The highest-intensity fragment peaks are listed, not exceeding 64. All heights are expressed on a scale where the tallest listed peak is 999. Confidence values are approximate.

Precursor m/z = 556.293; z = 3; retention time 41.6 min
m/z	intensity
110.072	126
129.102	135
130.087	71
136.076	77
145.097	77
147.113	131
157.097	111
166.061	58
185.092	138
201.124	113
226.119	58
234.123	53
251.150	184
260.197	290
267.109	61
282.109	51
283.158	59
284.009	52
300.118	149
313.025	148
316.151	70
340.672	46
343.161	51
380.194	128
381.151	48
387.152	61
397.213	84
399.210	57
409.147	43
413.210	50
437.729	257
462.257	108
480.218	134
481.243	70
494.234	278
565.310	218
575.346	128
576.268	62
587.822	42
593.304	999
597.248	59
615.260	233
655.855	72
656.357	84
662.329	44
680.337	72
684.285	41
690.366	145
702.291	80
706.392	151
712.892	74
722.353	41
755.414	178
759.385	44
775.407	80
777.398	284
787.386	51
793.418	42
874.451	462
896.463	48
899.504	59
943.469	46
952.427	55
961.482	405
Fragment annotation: Imm-H at 110.07, y1-H2O at 129.10, y1-NH3 at 130.09, y1 at 147.11, internal-SP-CO at 157.10, internal-SP at 185.09, internal-IS at 201.12, b2 at 251.15, y2 at 260.20, internal-HE at 267.11, internal-PSD-H2O at 282.11, internal-PSD at 300.12, internal-SDL at 316.15, internal-ENV at 343.16, b3 at 380.19, internal-HEN at 381.15, internal-SPSD at 387.15, b7++ at 397.21, y8++ at 437.73, y4 at 462.26, internal-HENV at 480.22, y9++ at 481.24, b4 at 494.23, a5 at 565.31, b5 at 593.30, internal-PSDLSD at 615.26, y6 at 690.37, b6 at 706.39, y7-H2O at 759.39, b7-H2O at 775.41, y7 at 777.40, b7 at 793.42, y8 at 874.45, y9-H2O at 943.47, y9 at 961.48
Interpretation: IHENVISPSDLSDIK [0.99]
Formula: C72H119N19O26
Calculated mass: 1665.8574 Da
Matched intensity: 75%
Protein: Alpha-2-macroglobulin receptor-associated protein (LRPAP1, P30533)
Position in protein: 199-213
Neutral mass: 1665.857 Da
Residues the ladder does not order: I1-H2, D10-L11, S12-D13

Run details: The analysed material came from Homo sapiens. Fragmentation used: HCD.